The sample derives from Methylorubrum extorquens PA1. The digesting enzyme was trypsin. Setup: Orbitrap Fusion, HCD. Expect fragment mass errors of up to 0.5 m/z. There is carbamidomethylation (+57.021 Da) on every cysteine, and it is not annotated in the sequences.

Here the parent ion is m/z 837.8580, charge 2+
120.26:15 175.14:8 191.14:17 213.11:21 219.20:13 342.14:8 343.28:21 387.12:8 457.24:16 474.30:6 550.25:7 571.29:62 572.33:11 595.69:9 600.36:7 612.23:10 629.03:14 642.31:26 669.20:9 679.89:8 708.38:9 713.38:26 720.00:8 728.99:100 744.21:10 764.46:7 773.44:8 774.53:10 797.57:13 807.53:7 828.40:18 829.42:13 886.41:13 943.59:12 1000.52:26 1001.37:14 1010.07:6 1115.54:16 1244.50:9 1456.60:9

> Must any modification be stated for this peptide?
Modifications to report: none.

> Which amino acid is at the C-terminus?
Arginine, R.

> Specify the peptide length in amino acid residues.
16 amino acid residues.

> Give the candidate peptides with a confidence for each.
FAPDEDGDDAAPMPAR
Certainty: 99%

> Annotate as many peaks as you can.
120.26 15 none
175.14 8 y(1)+
191.14 17 a(2)+
213.11 21 none
219.20 13 b(2)+
342.14 8 none
343.28 21 y(3)+
387.12 8 none
457.24 16 y(4)-NH3+
474.30 6 y(4)+
550.25 7 none
571.29 62 y(5)+
572.33 11 y(5)+ M+1
595.69 9 none
600.36 7 none
612.23 10 none
629.03 14 none
642.31 26 y(6)+
669.20 9 none
679.89 8 none
708.38 9 none
713.38 26 y(7)+
720.00 8 y(14)-H2O++
728.99 100 y(14)++
744.21 10 none
764.46 7 y(15)++
773.44 8 none
774.53 10 none
797.57 13 none
807.53 7 none
828.40 18 y(8)+
829.42 13 none
886.41 13 none
943.59 12 y(9)+
1000.52 26 y(10)+
1001.37 14 y(10)+ M+1
1010.07 6 none
1115.54 16 y(11)+
1244.50 9 y(12)+
1456.60 9 y(14)+

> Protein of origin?
histidine kinase (TK0001_3326, A0A2N9ARG5), residues 348 to 363 (other genes whose proteins hold it: 1).

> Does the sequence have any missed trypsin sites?
No missed sites.

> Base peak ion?
The signal at m/z 728.99 corresponds to y(14)++, namely the last 14 residues (PDEDGDDAAPMPAR), charge 2+.